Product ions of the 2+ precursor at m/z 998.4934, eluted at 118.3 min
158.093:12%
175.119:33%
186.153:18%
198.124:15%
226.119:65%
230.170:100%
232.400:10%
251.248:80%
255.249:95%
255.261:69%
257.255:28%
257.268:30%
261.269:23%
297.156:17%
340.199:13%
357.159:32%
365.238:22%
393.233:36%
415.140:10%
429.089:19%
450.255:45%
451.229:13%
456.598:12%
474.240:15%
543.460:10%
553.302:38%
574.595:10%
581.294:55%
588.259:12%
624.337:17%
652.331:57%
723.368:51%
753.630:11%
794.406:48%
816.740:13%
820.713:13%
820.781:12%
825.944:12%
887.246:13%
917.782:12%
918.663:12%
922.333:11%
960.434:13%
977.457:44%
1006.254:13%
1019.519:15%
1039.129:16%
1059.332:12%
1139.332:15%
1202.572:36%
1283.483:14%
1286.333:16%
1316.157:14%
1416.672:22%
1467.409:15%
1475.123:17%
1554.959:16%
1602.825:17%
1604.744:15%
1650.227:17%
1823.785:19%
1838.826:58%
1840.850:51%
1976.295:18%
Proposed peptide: (tmt)-YGMAAAPGAPQMFGNAGR
How sure: high
Modifications: a TMT 6/10/11-plex tag on the N-terminus; Monoisotopic mass: 1994.9658 Da; Precursor mass error: +3.2 ppm; Intensity explained: 45%; Bonds covered: 9 of 17; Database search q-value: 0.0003; Species: Cyprinodon variegatus; Measured neutral mass: 1994.972 Da; Residues whose order the peaks leave open: P7-A9, P10-F13, G14-G17
Identified fragments:
158.093:12% <y1-NH3>
175.119:33% <y1>
186.153:18% <none>
198.124:15% <none>
226.119:65% <internal APG>
230.170:100% <whole tag>
232.400:10% <none>
251.248:80% <none>
255.249:95% <none>
255.261:69% <none>
257.255:28% <none>
257.268:30% <none>
261.269:23% <none>
297.156:17% <internal APQ>
340.199:13% <none>
357.159:32% <internal PQM>
365.238:22% <a1>
393.233:36% <b1>
415.140:10% <none>
429.089:19% <none>
450.255:45% <b2>
451.229:13% <internal PGAPQ>
456.598:12% <none>
474.240:15% <y5>
543.460:10% <none>
553.302:38% <a3>
574.595:10% <none>
581.294:55% <b3>
588.259:12% <none>
624.337:17% <a4>
652.331:57% <b4>
723.368:51% <b5>
753.630:11% <none>
794.406:48% <b6>
816.740:13% <none>
820.713:13% <none>
820.781:12% <none>
825.944:12% <none>
887.246:13% <none>
917.782:12% <none>
918.663:12% <none>
922.333:11% <none>
960.434:13% <y9-NH3>
977.457:44% <y9>
1006.254:13% <none>
1019.519:15% <b9>
1039.129:16% <none>
1059.332:12% <none>
1139.332:15% <none>
1202.572:36% <y12>
1283.483:14% <none>
1286.333:16% <none>
1316.157:14% <none>
1416.672:22% <none>
1467.409:15% <none>
1475.123:17% <none>
1554.959:16% <none>
1602.825:17% <none>
1604.744:15% <none>
1650.227:17% <none>
1823.785:19% <none>
1838.826:58% <none>
1840.850:51% <none>
1976.295:18% <none>

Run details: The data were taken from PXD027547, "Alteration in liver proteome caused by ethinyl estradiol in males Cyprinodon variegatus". Origin (species): Cyprinodon variegatus. Conditions of this sample: run type: fraction series; material: liver; sex: male; TMT mix: 5 ethinyl estradiol 100 ng/L pools and 5 solvent control (DMSO) pools; time: 7 days exposure. Proteolysis: trypsin. Acquisition instrument: LTQ Orbitrap Elite.